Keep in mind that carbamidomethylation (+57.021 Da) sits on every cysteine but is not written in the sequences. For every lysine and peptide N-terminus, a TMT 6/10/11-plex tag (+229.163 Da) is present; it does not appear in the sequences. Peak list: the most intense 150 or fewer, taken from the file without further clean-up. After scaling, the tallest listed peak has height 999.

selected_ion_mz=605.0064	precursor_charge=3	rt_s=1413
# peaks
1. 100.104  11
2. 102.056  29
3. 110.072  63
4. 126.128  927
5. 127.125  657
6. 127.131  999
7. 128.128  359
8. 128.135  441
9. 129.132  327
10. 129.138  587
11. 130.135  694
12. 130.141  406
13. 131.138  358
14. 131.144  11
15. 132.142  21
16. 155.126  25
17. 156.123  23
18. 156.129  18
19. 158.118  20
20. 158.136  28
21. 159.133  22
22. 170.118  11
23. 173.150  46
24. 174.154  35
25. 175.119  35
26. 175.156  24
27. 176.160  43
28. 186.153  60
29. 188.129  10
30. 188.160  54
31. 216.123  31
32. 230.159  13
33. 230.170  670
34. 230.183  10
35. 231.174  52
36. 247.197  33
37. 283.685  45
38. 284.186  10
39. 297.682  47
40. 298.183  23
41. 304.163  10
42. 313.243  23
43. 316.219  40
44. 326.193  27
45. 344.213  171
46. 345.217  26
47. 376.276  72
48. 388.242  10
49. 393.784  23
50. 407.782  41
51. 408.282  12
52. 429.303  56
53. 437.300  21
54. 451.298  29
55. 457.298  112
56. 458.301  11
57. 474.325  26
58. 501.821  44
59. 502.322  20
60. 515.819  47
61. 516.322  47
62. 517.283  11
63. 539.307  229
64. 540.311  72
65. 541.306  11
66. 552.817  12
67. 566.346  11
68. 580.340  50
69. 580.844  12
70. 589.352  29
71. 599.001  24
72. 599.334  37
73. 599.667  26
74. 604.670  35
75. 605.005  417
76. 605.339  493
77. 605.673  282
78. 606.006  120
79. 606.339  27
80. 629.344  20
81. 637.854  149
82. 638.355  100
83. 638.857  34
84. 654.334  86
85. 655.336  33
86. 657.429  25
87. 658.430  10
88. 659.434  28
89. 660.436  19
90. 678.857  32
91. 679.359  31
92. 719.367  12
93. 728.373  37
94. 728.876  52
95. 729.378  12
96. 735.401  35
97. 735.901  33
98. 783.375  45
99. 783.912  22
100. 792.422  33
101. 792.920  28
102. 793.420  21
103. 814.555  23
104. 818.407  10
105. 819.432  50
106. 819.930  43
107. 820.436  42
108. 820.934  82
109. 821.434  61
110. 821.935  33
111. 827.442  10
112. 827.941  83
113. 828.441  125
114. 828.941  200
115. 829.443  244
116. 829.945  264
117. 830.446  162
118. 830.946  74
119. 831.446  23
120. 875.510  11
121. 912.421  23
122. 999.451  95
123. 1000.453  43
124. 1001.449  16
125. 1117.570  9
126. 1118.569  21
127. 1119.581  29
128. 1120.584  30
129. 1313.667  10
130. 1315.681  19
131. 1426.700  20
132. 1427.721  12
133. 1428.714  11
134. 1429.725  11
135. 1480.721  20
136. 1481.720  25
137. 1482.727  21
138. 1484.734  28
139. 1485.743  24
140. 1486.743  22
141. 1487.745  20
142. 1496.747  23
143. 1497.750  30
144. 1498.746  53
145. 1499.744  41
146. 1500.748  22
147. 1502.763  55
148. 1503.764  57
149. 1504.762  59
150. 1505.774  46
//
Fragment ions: 127.131 tag reporter | 126.128 tag reporter | 130.135 tag reporter | 230.170 intact tag | 127.125 tag reporter | 129.138 tag reporter | 605.339 parent+++ M+1 | 128.135 tag reporter | 605.005 parent+++ | 130.141 tag reporter | 128.128 tag reporter | 131.138 tag reporter | 129.132 tag reporter | 605.673 parent+++ M+2 | 539.307 y2 | 344.213 b1 | 637.854 b7++ | 606.006 parent+++ M+3 | 457.298 b2 | 638.355 b7++ M+1 | 999.451 y6 | 654.334 y3 | 376.276 y1 | 540.311 y2 M+1 | 429.303 a2 | 231.174 intact tag M+1 | 580.340 b6++ | 516.322 b5++ M+1 | 515.819 b5++ | 783.375 y4 | 1000.453 y6 M+1 | 407.782 b3++ | 316.219 a1 | 599.334 parent-NH3+++ | 735.401 y8++ | 638.857 b7++ M+2 | 655.336 y3 M+1 | 735.901 y8++ M+1 | 678.857 y7++ | 679.359 y7++ M+1 | 451.298 b4++ | 102.056 E immonium | 599.667 parent-NH3+++ M+1 | 345.217 b1 M+1 | 599.001 parent-H2O+++ | 814.555 b3 | 912.421 y5 | 132.142 tag reporter M+1 | 629.344 b7-NH3++ | 1001.449 y6 M+2 | 408.282 b3++ M+1 | 580.844 b6++ M+1 | 719.367 b8++ | 458.301 b2 M+1 | 131.144 tag reporter
Potential peptides:
* NLKSEEDM(+31.99)K, probability 0.90
PTMs: dioxidation on M8 | Molecular formula: C68[13C]12H136N15[15N]3O26S | Calculated monoisotopic mass: 1811.9907 Da | Bonds covered: 8 of 8 | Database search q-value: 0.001 | Protein: Myoglobin (Mb, P04247) | Species: Mus musculus | Stretches of unproven order: none

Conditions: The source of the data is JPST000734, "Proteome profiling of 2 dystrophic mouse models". The sample is from Mus musculus. Conditions of this sample: strain: C57BL/6 background; material: tibialis anterior muscle; health: mixed: healthy and Duchenne muscular dystrophy models; time: 80 weeks of age; multiplexed genotypes: wild type, mdx, mdx52 (3 mice each); fraction: IEF fraction 70. The digesting enzyme was trypsin. MS instrument: Q Exactive | fragmentation: HCD.